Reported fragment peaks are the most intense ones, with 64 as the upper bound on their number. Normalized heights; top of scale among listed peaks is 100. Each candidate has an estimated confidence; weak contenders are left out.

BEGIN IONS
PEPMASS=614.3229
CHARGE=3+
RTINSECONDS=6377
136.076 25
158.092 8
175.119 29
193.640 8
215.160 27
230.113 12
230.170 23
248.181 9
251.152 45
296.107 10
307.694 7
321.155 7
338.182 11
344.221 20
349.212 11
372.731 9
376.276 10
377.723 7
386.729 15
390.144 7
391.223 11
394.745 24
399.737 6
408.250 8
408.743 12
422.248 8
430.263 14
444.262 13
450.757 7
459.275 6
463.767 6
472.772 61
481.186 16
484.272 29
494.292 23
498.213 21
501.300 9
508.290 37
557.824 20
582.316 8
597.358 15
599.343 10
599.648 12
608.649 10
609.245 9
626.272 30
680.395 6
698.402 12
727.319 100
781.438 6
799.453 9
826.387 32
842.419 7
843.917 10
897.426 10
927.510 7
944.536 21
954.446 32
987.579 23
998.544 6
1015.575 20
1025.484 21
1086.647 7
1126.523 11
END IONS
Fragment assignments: y1 = 175.119, y2 = 338.182, y3 = 498.213, y4 = 626.272, y5 = 727.319, y6 = 826.387, y7 = 897.426, y8 = 954.446, y9 = 1025.484, y10 = 1126.523, b1^2 = 193.640, b2 = 501.300, b2^2 = 251.152, b3^2 = 307.694, b5^2 = 408.743, b6^2 = 444.262, b7 = 944.536, b7^2 = 472.772, b8 = 1015.575, b8^2 = 508.290, b9^2 = 557.824, y1-NH3 = 158.092, y2-NH3 = 321.155, y3-NH3 = 481.186, y4-NH3 = 609.245, b2-NH3 = 484.272, b3-NH3 = 597.358, b4-NH3 = 698.402, b4-H2O^2 = 349.212, b5-NH3 = 799.453, b5-H2O^2 = 399.737, b7-NH3 = 927.510, b7-H2O^2 = 463.767, b8-NH3 = 998.544, b10-H2O^2 = 599.343, a8 = 987.579, precursor-NH3^3 = 608.649, int TQ = 230.113, int TQC[Carbamidomethyl] = 390.144, Y immonium = 136.076, cleaved tag = 230.170
Hits:
  [TMT6plex]-RDLTTAGAVTQC[Carbamidomethyl]YR: 0.99
Chemical formula: C74[13C]4H130N23[15N]O25S
Calculated mass: 1839.9464 Da
Mass error: +0.2 ppm
Matched intensity: 75%
Backbone bonds with an ion: 13 of 13
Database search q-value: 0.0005
Species: Homo sapiens
Observed mass: 1839.947 Da
Peptide ends: one end was not made by the enzyme
Residues whose order the peaks leave open: none

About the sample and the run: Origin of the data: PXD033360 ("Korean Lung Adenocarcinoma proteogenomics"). The sample derives from Homo sapiens. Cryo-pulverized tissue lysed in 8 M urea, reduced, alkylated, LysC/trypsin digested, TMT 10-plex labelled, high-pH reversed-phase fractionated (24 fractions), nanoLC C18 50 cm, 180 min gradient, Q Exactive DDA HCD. Sample conditions: material: lung tissue; clinical group: never-smoker lung adenocarcinoma without EGFR or ALK alteration; extract: tryptic peptides, high-pH reversed-phase fraction, global proteome; fraction: 12. The sample was digested using trypsin. Note that the data were acquired on Q Exactive with HCD fragmentation.